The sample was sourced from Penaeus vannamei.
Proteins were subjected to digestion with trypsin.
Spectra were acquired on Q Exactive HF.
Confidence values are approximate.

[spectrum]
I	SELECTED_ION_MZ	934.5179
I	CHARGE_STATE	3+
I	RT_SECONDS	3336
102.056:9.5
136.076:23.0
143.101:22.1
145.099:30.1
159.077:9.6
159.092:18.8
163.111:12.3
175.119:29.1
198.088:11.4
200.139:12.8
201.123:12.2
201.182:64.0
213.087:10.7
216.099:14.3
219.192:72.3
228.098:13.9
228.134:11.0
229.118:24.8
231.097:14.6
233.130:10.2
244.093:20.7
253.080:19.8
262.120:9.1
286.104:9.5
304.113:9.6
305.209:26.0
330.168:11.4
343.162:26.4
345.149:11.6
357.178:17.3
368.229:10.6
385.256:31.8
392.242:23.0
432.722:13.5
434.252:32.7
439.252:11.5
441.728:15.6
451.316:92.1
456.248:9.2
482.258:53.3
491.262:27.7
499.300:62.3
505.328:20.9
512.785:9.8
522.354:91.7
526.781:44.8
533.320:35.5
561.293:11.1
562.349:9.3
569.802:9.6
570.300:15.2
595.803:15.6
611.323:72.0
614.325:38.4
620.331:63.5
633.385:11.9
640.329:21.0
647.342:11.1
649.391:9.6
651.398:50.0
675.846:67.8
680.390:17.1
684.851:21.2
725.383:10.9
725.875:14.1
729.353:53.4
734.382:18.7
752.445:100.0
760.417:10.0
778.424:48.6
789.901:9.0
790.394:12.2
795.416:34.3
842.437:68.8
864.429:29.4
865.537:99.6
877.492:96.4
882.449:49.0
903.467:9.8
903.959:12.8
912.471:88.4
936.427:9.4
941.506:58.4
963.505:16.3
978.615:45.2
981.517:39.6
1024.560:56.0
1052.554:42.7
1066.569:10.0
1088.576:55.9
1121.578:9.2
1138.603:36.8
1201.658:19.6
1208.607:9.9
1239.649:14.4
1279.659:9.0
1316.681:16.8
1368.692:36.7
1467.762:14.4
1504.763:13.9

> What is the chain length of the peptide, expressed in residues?
Residues: 20.

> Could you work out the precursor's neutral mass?
From (m/z − 1.00728) × 3 we get 2800.532 Da.

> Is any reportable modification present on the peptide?
Yes, an iTRAQ 8-plex tag on the N-terminus and an iTRAQ 8-plex tag on K20.

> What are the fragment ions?
451.316 y1
522.354 y2
651.398 y3
752.445 y4
865.537 y5
978.615 y6
392.242 b1
505.328 b2
562.349 b3
778.424 b5
877.492 b6
1024.560 b7
1138.603 b8
1239.649 b9
1368.692 b10
1467.762 b11
633.385 y3-H2O
760.417 b5-H2O
1121.578 b8-NH3
330.168 TEV internal
343.162 VEN internal
357.178 ENL internal
456.248 VENL internal
102.056 imm(E)
305.209 whole tag

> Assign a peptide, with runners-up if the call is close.
  (itraq8)-SLGSEVFNTEVENLILTEAK(itraq8) [99%]
Further peaks fit a co-eluting peptide: (itraq8)-EVFDSVASSASTDLFVLDDNPIR, charge 3, m/z 934.48; its peaks: y1 175.119, y3 385.256, y4 499.300, b2 533.320, y5 614.325, b3 680.390, y6 729.353, b4 795.416, y7 842.437, b5 882.449, y8 941.506, b6 981.517, b7 1052.554, y9 1088.576, y10 1201.658, y11 1316.681, y13 1504.763